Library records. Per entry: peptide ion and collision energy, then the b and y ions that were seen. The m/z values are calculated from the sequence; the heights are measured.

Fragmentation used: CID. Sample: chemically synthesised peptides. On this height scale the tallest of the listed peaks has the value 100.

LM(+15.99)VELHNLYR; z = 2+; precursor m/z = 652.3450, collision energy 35
261.13; 20 = b2
338.18; 19 = y2
351.69; 2 = y5^2
360.20; 12 = b3
370.19; 1 = b6^2
408.23; 8 = y6^2
427.22; 1 = b7^2
451.27; 14 = y3
472.75; 5 = y7^2
489.24; 18 = b4
522.29; 72 = y8^2
565.29; 55 = b9^2
565.31; 55 = y4
595.80; 48 = y9^2
602.32; 11 = b5
702.37; 100 = y5
739.38; 22 = b6
815.45; 62 = y6
853.42; 8 = b7
944.49; 64 = y7
966.51; 14 = b8
1043.56; 92 = y8
1129.57; 15 = b9
1190.60; 1 = y9

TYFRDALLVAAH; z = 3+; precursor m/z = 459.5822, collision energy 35
156.08; 8 = y1
199.11; 4 = y4^2
227.11; 4 = y2
255.66; 14 = y5^2
265.12; 10 = b2
298.15; 21 = y3
312.20; 4 = y6^2
342.16; 1 = b5^2
377.68; 6 = b6^2
397.22; 61 = y4
405.23; 1 = y8^2
412.19; 2 = b3
434.22; 22 = b7^2
483.28; 3 = y9^2
490.76; 27 = b8^2
510.30; 38 = y5
540.30; 23 = b9^2
556.81; 100 = y10^2
568.29; 3 = b4
575.82; 4 = b10^2
611.33; 1 = b11^2
623.39; 9 = y6
638.35; 2 = y11^2
683.31; 1 = b5
694.42; 1 = y7
754.35; 7 = b6
809.45; 1 = y8
867.44; 19 = b7
980.52; 5 = b8

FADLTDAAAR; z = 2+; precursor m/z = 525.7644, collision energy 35
175.12; 8 = y1
219.11; 23 = b2
246.16; 9 = y2
252.13; 1 = y5^2
302.66; 1 = y6^2
317.19; 10 = y3
334.14; 39 = b3
359.20; 1 = y7^2
388.23; 15 = y4
447.22; 28 = b4
452.23; 3 = y9^2
503.26; 50 = y5
548.27; 16 = b5
604.30; 100 = y6
663.30; 8 = b6
717.39; 23 = y7
734.34; 5 = b7
805.37; 7 = b8
832.42; 82 = y8
876.41; 12 = b9
903.45; 8 = y9

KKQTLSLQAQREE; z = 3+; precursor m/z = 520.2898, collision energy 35
148.06; 1 = y1
217.11; 1 = y3^2
243.66; 1 = b4^2
257.20; 2 = b2
277.10; 2 = y2
281.14; 2 = y4^2
300.20; 4 = b5^2
316.65; 7 = y5^2
343.71; 3 = b6^2
380.68; 11 = y6^2
385.26; 3 = b3
400.26; 24 = b7^2
433.20; 25 = y3
437.22; 16 = y7^2
464.28; 39 = b8^2
480.74; 5 = y8^2
486.30; 8 = b4
499.80; 21 = b9^2
537.28; 1 = y9^2
561.26; 39 = y4
563.83; 15 = b10^2
587.81; 1 = y10^2
599.39; 13 = b5
632.30; 100 = y5
641.88; 17 = b11^2
651.84; 6 = y11^2
686.42; 12 = b6
706.40; 40 = b12^2
715.88; 11 = y12^2
760.36; 47 = y6
799.50; 16 = b7
873.44; 3 = y7
927.56; 4 = b8
960.47; 4 = y8
998.60; 1 = b9
1126.66; 1 = b10
1174.61; 1 = y10

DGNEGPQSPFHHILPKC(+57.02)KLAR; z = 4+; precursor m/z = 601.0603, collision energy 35
173.06; 2 = b2
175.12; 3 = y1
180.12; 1 = y3^2
216.46; 2 = y5^3
244.17; 9 = y4^2
246.16; 2 = y2
259.16; 4 = y6^3
287.10; 12 = b3
291.51; 1 = y7^3
324.19; 11 = y5^2
329.20; 2 = y8^3
359.24; 5 = y3
366.90; 1 = y9^3
388.23; 9 = y6^2
412.59; 5 = y10^3
416.14; 32 = b4
435.19; 1 = b12^3
436.76; 10 = y7^2
458.27; 4 = y11^3
472.88; 2 = b13^3
473.16; 14 = b5
487.34; 11 = y4
493.30; 11 = y8^2
507.29; 9 = y12^3
510.58; 4 = b14^3
539.65; 51 = y13^3
549.84; 21 = y9^2
568.66; 100 = y14^3
570.22; 14 = b6
583.75; 28 = b11^2
585.63; 30 = b16^3
611.34; 7 = y15^3
618.37; 12 = y10^2
643.69; 93 = y16^3
647.37; 8 = y5
652.28; 4 = b12^2
681.67; 12 = b18^3
698.27; 7 = b7
705.71; 49 = y18^3
708.82; 10 = b13^2
719.36; 6 = b19^3
743.73; 42 = y19^3
760.44; 29 = y12^2
762.74; 8 = y20^3
765.36; 3 = b14^2
775.46; 2 = y6
785.31; 6 = b8
808.96; 28 = y13^2
813.89; 6 = b15^2
852.48; 19 = y14^2
872.51; 7 = y7
877.93; 3 = b16^2
882.36; 1 = b9
916.51; 5 = y15^2
965.04; 1 = y16^2
985.60; 3 = y8
993.55; 1 = y17^2
1029.43; 1 = b10
1058.07; 1 = y18^2
1098.68; 1 = y9
1166.49; 1 = b11
1529.71; 1 = b14

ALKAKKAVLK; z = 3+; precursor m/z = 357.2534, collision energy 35
147.11; 9 = y1
157.12; 22 = b3^2
185.13; 5 = b2
256.68; 10 = b5^2
260.20; 6 = y2
279.70; 100 = y5^2
313.22; 19 = b3
320.73; 21 = b6^2
343.75; 10 = y6^2
379.27; 11 = y7^2
384.26; 9 = b4
405.78; 3 = b8^2
430.30; 29 = y4
443.32; 65 = y8^2
462.32; 28 = b9^2
499.86; 21 = y9^2
512.36; 6 = b5
558.40; 5 = y5
757.53; 4 = y7

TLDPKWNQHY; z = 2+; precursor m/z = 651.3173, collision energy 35
182.08; 1 = y1
215.14; 9 = b2
278.16; 1 = b5^2
319.14; 5 = y2
330.17; 12 = b3
371.20; 5 = b6^2
374.16; 1 = y5^2
427.22; 1 = b4
428.22; 1 = b7^2
438.21; 5 = y6^2
447.20; 2 = y3
486.74; 100 = y7^2
492.25; 1 = b8^2
544.25; 25 = y8^2
555.31; 2 = b5
560.78; 43 = b9^2
561.24; 10 = y4
600.79; 3 = y9^2
741.39; 4 = b6
747.32; 11 = y5
855.44; 2 = b7
875.42; 2 = y6
972.47; 29 = y7
983.49; 8 = b8
1087.50; 12 = y8
1120.55; 1 = b9

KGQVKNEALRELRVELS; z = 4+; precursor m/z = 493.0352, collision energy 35
181.12; 1 = b5^3
186.12; 1 = b2
207.13; 1 = b4^2
219.13; 1 = y2
219.13; 1 = b6^3
262.15; 1 = b7^3
271.18; 1 = b5^2
302.18; 1 = y5^2
314.18; 1 = b3
328.20; 1 = b6^2
334.53; 1 = y8^3
348.18; 1 = y3
372.22; 1 = y9^3
375.56; 1 = b10^3
392.72; 1 = b7^2
395.90; 7 = y10^3
413.25; 4 = b4
418.57; 1 = b11^3
423.24; 1 = y7^2
428.24; 1 = b8^2
438.92; 2 = y11^3
447.24; 1 = y4
476.93; 4 = y12^3
484.78; 60 = b9^2
501.29; 1 = y8^2
508.30; 1 = b13^3
519.63; 3 = y13^3
541.32; 5 = b14^3
541.35; 5 = b5
552.65; 3 = y14^3
557.83; 3 = y9^2
584.34; 8 = b15^3
593.35; 19 = y10^2
595.34; 3 = y15^3
603.35; 1 = y5
614.35; 100 = y16^3
622.03; 11 = b16^3
627.35; 1 = b11^2
655.39; 1 = b6
657.87; 19 = y11^2
683.89; 1 = b12^2
714.89; 45 = y12^2
716.43; 3 = y6
761.94; 1 = b13^2
778.94; 2 = y13^2
784.43; 1 = b7
811.48; 1 = b14^2
828.48; 2 = y14^2
845.47; 1 = y7
855.47; 1 = b8

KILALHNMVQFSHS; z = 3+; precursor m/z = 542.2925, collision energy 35
178.14; 1 = b3^2
239.11; 1 = y4^2
242.19; 3 = b2
243.11; 6 = y2
270.20; 1 = b5^2
303.14; 1 = y5^2
330.14; 7 = y3
338.73; 8 = b6^2
352.67; 1 = y6^2
355.27; 2 = b3
395.75; 15 = b7^2
418.19; 2 = y7^2
426.31; 4 = b4
461.27; 14 = b8^2
475.21; 7 = y8^2
477.21; 11 = y4
510.80; 14 = b9^2
539.39; 1 = b5
543.74; 1 = y9^2
574.83; 15 = b10^2
600.28; 10 = y10^2
605.27; 16 = y5
635.80; 7 = y11^2
648.37; 7 = b11^2
676.45; 6 = b6
692.35; 100 = y12^2
704.34; 25 = y6
748.89; 99 = y13^2
760.41; 11 = b13^2
790.49; 1 = b7
835.38; 9 = y7
921.53; 1 = b8
949.42; 11 = y8
1020.60; 1 = b9
1086.48; 2 = y9
1148.66; 1 = b10
1199.56; 1 = y10
1270.60; 1 = y11

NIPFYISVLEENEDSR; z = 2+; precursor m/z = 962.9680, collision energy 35
325.19; 1 = b3
377.18; 1 = y3
472.26; 1 = b4
496.22; 1 = y8^2
506.22; 1 = y4
589.27; 1 = y10^2
620.26; 6 = y5
635.32; 3 = b5
727.34; 1 = y12^2
748.40; 7 = b6
749.31; 9 = y6
800.88; 1 = y13^2
835.43; 2 = b7
849.40; 100 = y14^2
878.35; 14 = y7
905.95; 1 = y15^2
934.50; 6 = b8
991.43; 17 = y8
1047.59; 6 = b9
1090.50; 5 = y9
1176.63; 3 = b10
1177.53; 17 = y10
1290.62; 6 = y11
1305.67; 3 = b11
1419.72; 1 = b12
1453.68; 3 = y12
1548.76; 1 = b13
1600.75; 1 = y13
1663.79; 1 = b14
1697.80; 8 = y14
1750.82; 1 = b15

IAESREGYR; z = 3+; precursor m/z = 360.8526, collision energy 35
175.12; 1 = y1
185.13; 11 = b2
262.63; 1 = y4^2
279.16; 1 = b5^2
314.17; 1 = b3
338.18; 1 = y2
340.68; 1 = y5^2
343.68; 1 = b6^2
372.19; 1 = b7^2
384.19; 12 = y6^2
395.20; 1 = y3
401.20; 1 = b4
448.71; 100 = y7^2
453.72; 1 = b8^2
484.23; 96 = y8^2
524.25; 1 = y4
557.30; 1 = b5
686.35; 1 = b6
743.37; 1 = b7

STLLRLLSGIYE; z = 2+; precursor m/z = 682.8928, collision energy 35
302.17; 1 = b3
311.12; 61 = y2
399.27; 1 = b7^2
415.26; 1 = b4
424.21; 2 = y3
471.29; 2 = b9^2
475.77; 1 = y8^2
481.23; 11 = y4
527.83; 8 = b10^2
532.31; 1 = y9^2
568.26; 32 = y5
571.36; 7 = b5
588.85; 2 = y10^2
609.37; 31 = b11^2
639.38; 1 = y11^2
684.44; 1 = b6
794.43; 4 = y7
797.52; 56 = b7
884.56; 36 = b8
941.58; 8 = b9
950.53; 4 = y8
1054.66; 100 = b10
1063.61; 2 = y9
1176.70; 1 = y10
1217.73; 5 = b11

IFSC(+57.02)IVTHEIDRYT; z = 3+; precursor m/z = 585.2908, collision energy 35
220.12; 1 = y3^2
261.16; 6 = b2
283.13; 1 = y2
334.17; 1 = y5^2
348.19; 1 = b3
439.23; 1 = y3
467.22; 2 = y7^2
479.74; 1 = b8^2
508.22; 1 = b4
517.75; 2 = y8^2
544.27; 2 = b9^2
554.26; 7 = y4
567.28; 18 = y9^2
600.81; 1 = b10^2
621.31; 1 = b5
623.82; 3 = y10^2
658.32; 1 = b11^2
667.34; 2 = y5
703.84; 4 = y11^2
720.37; 1 = b6
736.37; 1 = b12^2
747.36; 100 = y12^2
796.38; 1 = y6
817.90; 3 = b13^2
820.89; 26 = y13^2
821.42; 26 = b7
933.44; 1 = y7
958.48; 1 = b8
1034.49; 1 = y8
1087.52; 1 = b9
1133.56; 1 = y9

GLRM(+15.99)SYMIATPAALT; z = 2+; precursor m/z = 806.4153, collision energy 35
233.15; 1 = y2
304.19; 1 = y3
327.21; 1 = b3
375.22; 1 = y4
428.20; 1 = b7^2
472.28; 47 = y5
474.25; 1 = b4
520.26; 1 = b9^2
561.28; 3 = b5
570.78; 3 = b10^2
573.32; 20 = y6
619.31; 2 = b11^2
644.36; 10 = y7
654.83; 21 = b12^2
690.34; 52 = b13^2
721.36; 2 = y13^2
724.34; 17 = b6
746.89; 63 = b14^2
757.45; 9 = y8
777.90; 3 = y14^2
855.39; 12 = b7
888.49; 5 = y9
968.47; 35 = b8
1039.51; 39 = b9
1051.55; 1 = y10
1138.58; 1 = y11
1140.55; 100 = b10
1237.61; 1 = b11
1285.62; 1 = y12
1308.64; 5 = b12
1379.68; 7 = b13
1441.72; 1 = y13
1492.77; 1 = b14
1554.80; 1 = y14